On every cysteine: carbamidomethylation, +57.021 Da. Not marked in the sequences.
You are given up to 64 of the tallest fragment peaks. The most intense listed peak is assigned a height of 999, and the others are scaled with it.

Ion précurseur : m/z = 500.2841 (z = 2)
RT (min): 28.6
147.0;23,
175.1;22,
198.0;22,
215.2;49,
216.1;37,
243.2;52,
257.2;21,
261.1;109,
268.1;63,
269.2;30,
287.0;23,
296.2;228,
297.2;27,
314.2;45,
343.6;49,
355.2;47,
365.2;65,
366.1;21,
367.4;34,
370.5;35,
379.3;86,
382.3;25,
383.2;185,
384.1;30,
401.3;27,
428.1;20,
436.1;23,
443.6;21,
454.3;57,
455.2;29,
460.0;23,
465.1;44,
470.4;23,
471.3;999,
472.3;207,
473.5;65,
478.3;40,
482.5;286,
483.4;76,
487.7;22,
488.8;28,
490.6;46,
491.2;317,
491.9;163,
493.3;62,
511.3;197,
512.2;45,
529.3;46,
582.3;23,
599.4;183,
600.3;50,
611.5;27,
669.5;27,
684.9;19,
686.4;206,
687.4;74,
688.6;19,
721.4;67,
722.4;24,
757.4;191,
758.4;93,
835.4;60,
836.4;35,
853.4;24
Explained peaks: y2 +NK 261.1, y4 +PL 471.3, y5 +Q 599.4, y6 +S 686.4, y7 +A 757.4, y7^2+ 379.3, b3 +ELA 314.2, b4 +S 401.3, b5 +Q 529.3, b8 +PLN 853.4, y4-NH3 454.3, y5-NH3 582.3, b3-H2O 296.2, b4-H2O 383.2, b5-H2O 511.3, b7-H2O 721.4, b8-H2O 835.4, a2 215.2, precursor-H2O^2+ 491.2, b4-H2O iso1 384.1, y4 iso1 472.3, y5 iso1 600.3, y6 iso1 687.4, y7 iso1 758.4
Proposed peptide: ELASQPLNK
Match confidence: near certain
Modifications: none | Formula: C43H74N12O15 | Calculated mass: 998.5397 Da | Precursor error: +14.0 ppm | Backbone bonds with an ion: 6 of 8 | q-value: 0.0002 | Observed mass: 998.554 Da | Residues whose order the peaks leave open: E1-L2, P6-L7

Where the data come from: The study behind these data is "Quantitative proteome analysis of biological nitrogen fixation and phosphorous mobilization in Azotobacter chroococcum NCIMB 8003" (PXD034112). Sample details: organism: Azotobacter chroococcum; strain: NCIMB 8003; material: cells. Enzyme used for proteolysis: trypsin. The peptide ions were fragmented by CID; the mass spectrometer was Orbitrap Fusion. Fragment tolerance: 0.5 m/z.